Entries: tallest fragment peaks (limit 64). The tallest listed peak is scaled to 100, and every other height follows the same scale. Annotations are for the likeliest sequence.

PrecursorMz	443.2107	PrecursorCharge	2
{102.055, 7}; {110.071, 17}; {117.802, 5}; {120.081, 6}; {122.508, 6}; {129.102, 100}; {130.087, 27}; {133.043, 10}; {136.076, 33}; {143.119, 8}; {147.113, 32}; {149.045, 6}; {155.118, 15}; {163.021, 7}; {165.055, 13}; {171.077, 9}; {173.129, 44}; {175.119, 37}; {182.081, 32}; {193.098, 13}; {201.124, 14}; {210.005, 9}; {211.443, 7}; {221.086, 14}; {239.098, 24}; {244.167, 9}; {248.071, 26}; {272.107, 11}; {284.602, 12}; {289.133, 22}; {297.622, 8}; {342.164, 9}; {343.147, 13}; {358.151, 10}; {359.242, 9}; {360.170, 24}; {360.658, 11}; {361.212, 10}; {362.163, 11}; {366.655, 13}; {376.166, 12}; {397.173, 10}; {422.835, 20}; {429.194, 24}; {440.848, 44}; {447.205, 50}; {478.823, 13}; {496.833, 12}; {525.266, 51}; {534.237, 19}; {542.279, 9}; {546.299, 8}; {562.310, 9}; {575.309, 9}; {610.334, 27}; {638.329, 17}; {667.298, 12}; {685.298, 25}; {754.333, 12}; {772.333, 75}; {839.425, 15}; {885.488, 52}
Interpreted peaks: {"182.08": "y(1)", "397.17": "y(4)", "525.27": "y(5)", "685.30": "y(6)", "772.33": "y(7)", "201.12": "b(2)", "542.28": "b(5)-H2O", "173.13": "a(2)", "360.17": "int. C[Carbamidomethyl]KA", "376.17": "int. SC[Carbamidomethyl]K", "447.21": "int. SC[Carbamidomethyl]KA", "133.04": "imm. C(cam)", "136.08": "imm. Y"}
What it could be:
1. LSC[Carbamidomethyl]KASGY (prob. 50%)
2. ISC[Carbamidomethyl]KASGY (prob. 50%)
I/L variants: identical fragment masses.
Measured neutral mass: 884.407 Da

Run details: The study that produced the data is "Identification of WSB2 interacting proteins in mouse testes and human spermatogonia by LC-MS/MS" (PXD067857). Species listed for the study: Homo sapiens and Mus musculus. Anti-WSB2 or IgG immunoprecipitation with Protein A Dynabeads, SDS elution, SDS-PAGE, in-gel reduction, alkylation and trypsin digestion, C18 StageTip cleanup; Orbitrap Fusion Lumos HCD, label-free quantification. The sample: material: testis lysate; treatment: control IgG pull-down. The proteins were cleaved with trypsin. Note that the instrument was Orbitrap Fusion Lumos. Fragments with a clear isotope pattern were recalculated as singly charged ions.